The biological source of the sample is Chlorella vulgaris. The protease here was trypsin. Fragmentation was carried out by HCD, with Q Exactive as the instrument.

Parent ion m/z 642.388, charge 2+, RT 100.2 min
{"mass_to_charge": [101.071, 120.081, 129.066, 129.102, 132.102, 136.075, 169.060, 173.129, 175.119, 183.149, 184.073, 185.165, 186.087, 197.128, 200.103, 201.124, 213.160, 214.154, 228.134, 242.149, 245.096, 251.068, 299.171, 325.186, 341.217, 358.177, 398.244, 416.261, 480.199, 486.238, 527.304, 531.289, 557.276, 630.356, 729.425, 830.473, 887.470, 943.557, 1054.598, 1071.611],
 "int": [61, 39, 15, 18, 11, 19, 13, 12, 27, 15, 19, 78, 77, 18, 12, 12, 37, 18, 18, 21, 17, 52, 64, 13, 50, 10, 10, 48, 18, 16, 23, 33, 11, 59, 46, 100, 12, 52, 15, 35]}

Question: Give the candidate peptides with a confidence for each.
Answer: LVQLTVVDLAGR
Confidence: 0.99

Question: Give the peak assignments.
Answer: 101.071 Q immonium | 129.066 int AG | 173.129 int TV-CO | 175.119 y1 | 185.165 a2 | 201.124 int TV | 213.160 b2 | 214.154 int QL-CO | 228.134 int VQ | 242.149 int QL | 341.217 b3 | 416.261 y4 | 527.304 y10-H2O++ | 531.289 y5 | 630.356 y6 | 729.425 y7 | 830.473 y8 | 943.557 y9 | 1071.611 y10

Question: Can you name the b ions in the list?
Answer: b2 and b3.

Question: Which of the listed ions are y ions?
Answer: y1, y4, y5, y6, y7, y8, y9 and y10.

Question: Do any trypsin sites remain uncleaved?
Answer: Count: 0.